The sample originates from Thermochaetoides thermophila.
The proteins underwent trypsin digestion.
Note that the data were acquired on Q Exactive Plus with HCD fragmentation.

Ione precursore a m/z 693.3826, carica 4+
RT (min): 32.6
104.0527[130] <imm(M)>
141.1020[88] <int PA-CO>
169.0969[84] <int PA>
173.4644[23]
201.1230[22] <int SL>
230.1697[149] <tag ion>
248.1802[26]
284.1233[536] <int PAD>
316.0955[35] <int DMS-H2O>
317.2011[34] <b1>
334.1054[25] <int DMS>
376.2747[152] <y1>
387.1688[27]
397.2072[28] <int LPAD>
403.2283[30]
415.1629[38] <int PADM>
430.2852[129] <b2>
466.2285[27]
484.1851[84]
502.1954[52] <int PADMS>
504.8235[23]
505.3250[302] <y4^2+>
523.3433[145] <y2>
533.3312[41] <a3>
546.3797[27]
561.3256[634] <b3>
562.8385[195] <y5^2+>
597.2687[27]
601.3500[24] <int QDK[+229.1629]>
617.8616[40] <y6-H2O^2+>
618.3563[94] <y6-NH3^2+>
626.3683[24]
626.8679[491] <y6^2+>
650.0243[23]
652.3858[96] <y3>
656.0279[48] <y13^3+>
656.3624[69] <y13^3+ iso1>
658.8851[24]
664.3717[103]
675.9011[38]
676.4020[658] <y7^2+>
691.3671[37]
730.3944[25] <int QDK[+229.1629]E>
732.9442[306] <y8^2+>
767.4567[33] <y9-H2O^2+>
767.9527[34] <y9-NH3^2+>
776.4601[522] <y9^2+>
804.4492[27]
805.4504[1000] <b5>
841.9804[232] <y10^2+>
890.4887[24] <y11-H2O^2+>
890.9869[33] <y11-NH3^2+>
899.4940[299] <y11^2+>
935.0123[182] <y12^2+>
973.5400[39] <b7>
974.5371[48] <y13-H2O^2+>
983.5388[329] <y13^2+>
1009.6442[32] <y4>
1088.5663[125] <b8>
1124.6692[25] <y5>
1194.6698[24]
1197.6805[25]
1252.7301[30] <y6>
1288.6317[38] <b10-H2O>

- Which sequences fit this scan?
  [+229.1629]-SLMMLPADMSLVQDK[+229.1629]EFK[+229.1629]
Est. probability: 99%
Other possibilities: none

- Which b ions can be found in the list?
  b1, b2, b3, b5, b7 and b8.